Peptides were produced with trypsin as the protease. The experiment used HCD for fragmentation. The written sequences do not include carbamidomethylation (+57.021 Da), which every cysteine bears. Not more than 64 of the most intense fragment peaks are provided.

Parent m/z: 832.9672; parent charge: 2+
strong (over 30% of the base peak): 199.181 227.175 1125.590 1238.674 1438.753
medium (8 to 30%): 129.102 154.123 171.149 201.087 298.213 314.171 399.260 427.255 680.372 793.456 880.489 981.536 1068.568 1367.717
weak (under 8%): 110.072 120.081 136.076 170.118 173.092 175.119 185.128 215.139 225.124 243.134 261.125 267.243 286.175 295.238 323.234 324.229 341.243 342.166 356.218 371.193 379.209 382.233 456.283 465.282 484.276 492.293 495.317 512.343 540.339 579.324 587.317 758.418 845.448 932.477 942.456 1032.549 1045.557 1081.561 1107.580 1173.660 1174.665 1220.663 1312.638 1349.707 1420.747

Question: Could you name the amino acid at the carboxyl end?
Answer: It is arginine (R).

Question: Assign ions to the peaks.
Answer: 120.081 immonium F, 173.092 internal AE-CO, 175.119 y1, 185.128 internal IA, 199.181 a2, 201.087 internal AE, 215.139 internal IT, 225.124 internal EL-H2O, 227.175 b2, 243.134 internal EL, 298.213 b3, 314.171 internal IAE, 371.193 internal AELG, 379.209 y3, 399.260 a4, 427.255 b4, 492.293 y4, 512.343 a5, 540.339 b5, 579.324 y5, 680.372 y6, 793.456 y7, 880.489 y8, 981.536 y9, 1068.568 y10, 1107.580 y11-H2O, 1125.590 y11, 1220.663 y12-H2O, 1238.674 y12, 1349.707 y13-H2O, 1367.717 y13, 1420.747 y14-H2O, 1438.753 y14

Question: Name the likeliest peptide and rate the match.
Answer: LIAELGSTSITSLGFR
Conf.: 99%

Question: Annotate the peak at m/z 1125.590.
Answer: The signal at m/z 1125.590 is annotated y11: the last 11 residues (GSTSITSLGFR), charge 1+.